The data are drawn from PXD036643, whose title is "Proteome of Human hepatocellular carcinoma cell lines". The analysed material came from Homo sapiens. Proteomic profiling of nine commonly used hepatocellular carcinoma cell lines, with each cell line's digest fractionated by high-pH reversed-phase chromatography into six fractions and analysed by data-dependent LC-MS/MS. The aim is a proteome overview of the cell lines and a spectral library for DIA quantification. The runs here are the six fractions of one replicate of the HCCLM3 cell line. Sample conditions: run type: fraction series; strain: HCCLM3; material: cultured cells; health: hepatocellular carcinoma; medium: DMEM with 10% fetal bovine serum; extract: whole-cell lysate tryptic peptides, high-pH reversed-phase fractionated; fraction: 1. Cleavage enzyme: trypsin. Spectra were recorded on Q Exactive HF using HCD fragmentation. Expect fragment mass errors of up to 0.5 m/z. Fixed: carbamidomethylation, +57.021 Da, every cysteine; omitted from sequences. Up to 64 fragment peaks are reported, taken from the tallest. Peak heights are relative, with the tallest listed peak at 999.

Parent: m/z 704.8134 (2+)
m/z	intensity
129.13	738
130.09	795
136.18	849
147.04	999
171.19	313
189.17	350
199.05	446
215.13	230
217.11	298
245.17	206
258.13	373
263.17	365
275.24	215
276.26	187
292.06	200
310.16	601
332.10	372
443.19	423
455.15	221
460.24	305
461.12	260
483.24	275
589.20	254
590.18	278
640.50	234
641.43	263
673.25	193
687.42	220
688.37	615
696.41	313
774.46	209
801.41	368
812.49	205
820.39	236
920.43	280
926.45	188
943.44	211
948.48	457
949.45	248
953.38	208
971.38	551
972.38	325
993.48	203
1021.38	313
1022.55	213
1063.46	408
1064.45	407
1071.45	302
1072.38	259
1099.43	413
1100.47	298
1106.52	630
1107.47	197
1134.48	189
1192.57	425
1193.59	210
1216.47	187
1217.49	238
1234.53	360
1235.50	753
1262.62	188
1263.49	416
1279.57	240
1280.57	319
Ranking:
  ESEDFIVEQYK plus a sodium ion in place of a proton (+21.982 Da), site not determined - 0.90
Source protein: DNA replication licensing factor MCM6 (MCM6, Q14566); Protein's organism: Homo sapiens
Peak annotations:
147.04  y1
310.16  y2
589.20  y4
688.37  y5
801.41  y6
948.48  y7
1063.46  y8
1192.57  y9
1279.57  y10
640.50  y10(2+)
217.11  b2
461.12  b4
820.39  b7
971.38  b8
1099.43  b9
129.13  y1-18
292.06  y2-18
199.05  b2-18
443.19  b4-18
590.18  b5-18
953.38  b8-18
189.17  a2
943.44  a8
1262.62  b10 or y10-17
136.18  immonium Y
949.45  y7+i
972.38  b8+i
1100.47  b9+i
1193.59  y9+i